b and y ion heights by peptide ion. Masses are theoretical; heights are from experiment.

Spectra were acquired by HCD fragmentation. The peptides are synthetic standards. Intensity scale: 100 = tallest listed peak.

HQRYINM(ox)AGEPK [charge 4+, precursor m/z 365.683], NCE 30
    ion 406.712: 100 b6(2+)
    ion 244.166: 62 y2
    ion 349.690: 22 b5(2+)
    ion 430.230: 20 y4
    ion 147.113: 15 y1
    ion 480.229: 9 b7(2+)
    ion 501.267: 7 y5
    ion 293.148: 6 b4(2+)
    ion 812.416: 4 b6
    ion 320.489: 4 b7(3+)
    ion 211.617: 3 b3(2+)
    ion 698.373: 3 b5
    ion 585.289: 2 b4
    ion 266.125: 2 b2
    ion 422.226: 1 b3
    ion 122.586: 1 y2(2+)

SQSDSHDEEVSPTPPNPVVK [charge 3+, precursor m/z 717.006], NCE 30
    ion 750.451: 100 y7
    ion 375.729: 70 y7(2+)
    ion 948.551: 39 y9
    ion 1015.360: 32 b9
    ion 1201.460: 22 b11
    ion 1114.428: 22 b10
    ion 653.398: 20 y6
    ion 216.098: 17 b2
    ion 474.779: 15 y9(2+)
    ion 173.128: 11 y3(2+)
    ion 147.113: 11 y1
    ion 508.184: 9 b9(2+)
    ion 1035.583: 9 y10
    ion 442.302: 9 y4
    ion 886.317: 8 b8
    ion 851.499: 7 y8
    ion 601.234: 7 b11(2+)
    ion 518.295: 6 y10(2+)
    ion 757.275: 6 b7
    ion 649.760: 6 b12(2+)
    ion 557.718: 4 b10(2+)
    ion 246.181: 4 y2
    ion 967.461: 4 y18(2+)
    ion 700.284: 4 b13(2+)
    ion 426.253: 3 y8(2+)
    ion 642.248: 3 b6
    ion 327.203: 3 y6(2+)
    ion 1399.561: 3 b13
    ion 556.345: 3 y5
    ion 303.130: 2 b3

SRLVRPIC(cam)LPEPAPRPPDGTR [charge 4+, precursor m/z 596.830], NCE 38
    ion 532.286: 100 y10(2+)
    ion 661.374: 81 b11(2+)
    ion 333.188: 51 y3
    ion 645.333: 30 y12(2+)
    ion 642.321: 26 y6
    ion 684.711: 25 b18(3+)
    ion 175.119: 21 y1
    ion 548.326: 17 b9(2+)
    ion 491.784: 12 b8(2+)
    ion 745.419: 11 b13(2+)
    ion 581.666: 10 b15(3+)
    ion 321.664: 9 y6(2+)
    ion 714.393: 7 y19(3+)
    ion 306.701: 6 b5(2+)
    ion 448.241: 6 y8(2+)
    ion 701.875: 6 y13(2+)
    ion 545.268: 5 y5
    ion 781.891: 5 y14(2+)
    ion 244.140: 5 b2
    ion 483.759: 4 y9(2+)
    ion 709.900: 3 b12(2+)
    ion 456.293: 3 b4
    ion 737.400: 3 b20(3+)
    ion 886.959: 2 y16(2+)
    ion 676.698: 2 y18(3+)
    ion 703.718: 2 b19(3+)
    ion 411.769: 2 b7(2+)
    ion 357.224: 2 b3
    ion 838.433: 1 y15(2+)

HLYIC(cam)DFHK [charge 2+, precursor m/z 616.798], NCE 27
    ion 982.445: 100 y7
    ion 251.150: 94 b2
    ion 1095.529: 29 y8
    ion 431.240: 20 y3
    ion 802.355: 19 b6
    ion 949.424: 19 b7
    ion 819.382: 18 y6
    ion 543.745: 15 b8(2+)
    ion 414.214: 15 b3
    ion 284.172: 13 y2
    ion 706.298: 12 y5
    ion 147.113: 7 y1
    ion 527.298: 6 b4
    ion 1086.483: 5 b8
    ion 548.268: 5 y8(2+)
    ion 546.267: 3 y4
    ion 687.328: 2 b5

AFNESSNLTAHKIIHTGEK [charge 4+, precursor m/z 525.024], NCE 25
    ion 818.444: 100 y15(2+)
    ion 626.994: 79 y17(3+)
    ion 219.113: 49 b2
    ion 545.965: 39 y15(3+)
    ion 617.849: 34 y11(2+)
    ion 774.928: 26 y14(2+)
    ion 516.955: 17 y14(3+)
    ion 588.972: 17 b16(3+)
    ion 588.979: 17 y16(3+)
    ion 567.325: 12 y10(2+)
    ion 731.412: 12 y13(2+)
    ion 882.955: 11 b16(2+)
    ion 882.966: 11 y16(2+)
    ion 674.391: 11 y12(2+)
    ion 676.017: 9 y18(3+)
    ion 333.156: 8 b3
    ion 147.113: 8 y1
    ion 531.806: 7 y9(2+)
    ion 684.367: 5 y6
    ion 434.225: 5 y4
    ion 571.283: 4 y5
    ion 462.198: 4 b4
    ion 797.452: 4 y7
    ion 925.547: 3 y8
    ion 463.277: 2 y8(2+)
    ion 750.305: 2 b7

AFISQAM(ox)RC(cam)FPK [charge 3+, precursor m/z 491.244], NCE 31
    ion 627.310: 100 y10(2+)
    ion 570.768: 81 y9(2+)
    ion 244.166: 29 y2
    ion 219.113: 29 b2
    ion 147.113: 13 y1
    ion 700.844: 12 y11(2+)
    ion 527.252: 8 y8(2+)
    ion 925.438: 4 y7
    ion 391.234: 2 y3
    ion 707.366: 2 y5
    ion 1140.529: 2 y9
    ion 551.265: 1 y4
    ion 1053.497: 1 y8
    ion 332.197: 1 b3

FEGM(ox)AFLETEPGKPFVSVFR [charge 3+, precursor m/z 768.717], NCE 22
    ion 1014.517: 100 y18(2+)
    ion 277.118: 86 b2
    ion 912.488: 39 y16(2+)
    ion 567.327: 38 y10(2+)
    ion 876.970: 37 y15(2+)
    ion 803.435: 37 y14(2+)
    ion 746.893: 29 y13(2+)
    ion 851.477: 25 y7
    ion 481.175: 19 b4
    ion 682.372: 16 y12(2+)
    ion 334.140: 15 b3
    ion 552.212: 12 b5
    ion 426.242: 10 y7(2+)
    ion 1079.038: 8 y19(2+)
    ion 986.006: 8 y17(2+)
    ion 699.281: 7 b6
    ion 1171.498: 7 b10
    ion 812.365: 6 b7
    ion 1133.647: 5 y10
    ion 631.848: 5 y11(2+)
    ion 941.407: 3 b8
    ion 508.288: 2 y4
    ion 1042.455: 2 b9
    ion 490.290: 2 y8(2+)
    ion 175.119: 1 y1
    ion 607.356: 1 y5
    ion 322.187: 1 y2
    ion 727.337: 1 b13(2+)

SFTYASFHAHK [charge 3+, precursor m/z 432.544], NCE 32
    ion 797.405: 100 y7
    ion 726.368: 57 y6
    ion 235.108: 51 b2
    ion 284.172: 30 y2
    ion 399.206: 28 y7(2+)
    ion 480.738: 26 y8(2+)
    ion 355.209: 26 y3
    ion 492.268: 25 y4
    ion 531.262: 20 y9(2+)
    ion 639.336: 19 y5
    ion 147.113: 19 y1
    ion 336.155: 16 b3
    ion 363.688: 14 y6(2+)
    ion 960.469: 10 y8
    ion 320.172: 6 y5(2+)
    ion 246.638: 3 y4(2+)
    ion 575.259: 1 b10(2+)
    ion 1061.516: 1 y9
    ion 604.796: 1 y10(2+)

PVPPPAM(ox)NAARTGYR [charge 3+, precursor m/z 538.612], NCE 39
    ion 612.301: 100 y11(2+)
    ion 660.828: 60 y12(2+)
    ion 175.119: 40 y1
    ion 197.128: 32 b2
    ion 496.251: 25 y4
    ion 563.775: 23 y10(2+)
    ion 395.204: 16 y3
    ion 709.354: 13 y13(2+)
    ion 454.738: 8 y8(2+)
    ion 891.439: 7 b9
    ion 706.359: 6 b7

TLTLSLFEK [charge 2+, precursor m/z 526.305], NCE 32
    ion 837.472: 100 y7
    ion 215.139: 45 b2
    ion 623.340: 38 y5
    ion 736.424: 24 y6
    ion 423.224: 20 y3
    ion 536.308: 9 y4
    ion 276.155: 9 y2
    ion 316.187: 8 b3
    ion 147.113: 7 y1
    ion 950.556: 3 y8
    ion 368.716: 1 y6(2+)
    ion 419.239: 1 y7(2+)
    ion 475.781: 1 y8(2+)

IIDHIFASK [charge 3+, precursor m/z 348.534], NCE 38
    ion 234.145: 100 y2
    ion 147.113: 72 y1
    ion 305.182: 53 y3
    ion 452.250: 51 y4
    ion 565.334: 18 y5
    ion 479.261: 15 b4
    ion 351.700: 10 y6(2+)
    ion 702.393: 5 y6
    ion 409.214: 4 y7(2+)
    ion 227.175: 4 b2

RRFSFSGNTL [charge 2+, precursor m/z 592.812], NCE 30
    ion 476.741: 100 b8(2+)
    ion 527.265: 79 b9(2+)
    ion 233.150: 62 y2
    ion 132.102: 25 y1
    ion 952.475: 22 b8
    ion 491.246: 19 y5
    ion 313.210: 17 b2
    ion 838.432: 13 b7
    ion 347.693: 12 b5(2+)
    ion 1028.516: 11 y9
    ion 391.209: 10 b6(2+)

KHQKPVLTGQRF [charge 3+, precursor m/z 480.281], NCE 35
    ion 608.315: 100 y5
    ion 721.399: 56 y6
    ion 507.267: 44 y4
    ion 917.520: 30 y8
    ion 655.870: 26 y11(2+)
    ion 359.722: 18 b6(2+)
    ion 394.220: 18 b3
    ion 266.161: 12 b2
    ion 416.264: 12 b7(2+)
    ion 522.315: 10 b4
    ion 820.468: 9 y7
    ion 459.264: 7 y8(2+)
    ion 1045.615: 7 y9
    ion 450.246: 6 y3
    ion 718.436: 6 b6
    ion 523.311: 5 y9(2+)
    ion 310.187: 5 b5(2+)
    ion 304.661: 3 y5(2+)
    ion 166.086: 3 y1
    ion 261.661: 3 b4(2+)
    ion 466.787: 3 b8(2+)
    ion 322.187: 2 y2
    ion 587.341: 2 y10(2+)
    ion 361.203: 2 y6(2+)
    ion 619.367: 1 b5
    ion 1173.674: 1 y10
    ion 831.520: 1 b7
    ion 410.737: 1 y7(2+)

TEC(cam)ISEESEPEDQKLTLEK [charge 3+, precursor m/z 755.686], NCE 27
    ion 881.423: 100 y15(2+)
    ion 1017.980: 57 y17(2+)
    ion 231.098: 44 b2
    ion 391.128: 43 b3
    ion 937.965: 34 y16(2+)
    ion 600.827: 33 y10(2+)
    ion 1200.647: 24 y10
    ion 837.907: 20 y14(2+)
    ion 773.386: 19 y13(2+)
    ion 708.864: 14 y12(2+)
    ion 147.113: 12 y1
    ion 276.155: 11 y2
    ion 389.239: 9 y3
    ion 504.212: 7 b4
    ion 859.525: 6 y7
    ion 1082.502: 5 y18(2+)
    ion 1416.722: 4 y12
    ion 665.348: 4 y11(2+)
    ion 490.287: 3 y4
    ion 603.371: 3 y5
    ion 1329.690: 3 y11
    ion 591.244: 3 b5
    ion 974.552: 2 y8
    ion 731.466: 2 y6
    ion 487.779: 2 y8(2+)
    ion 1103.594: 2 y9
    ion 720.287: 1 b6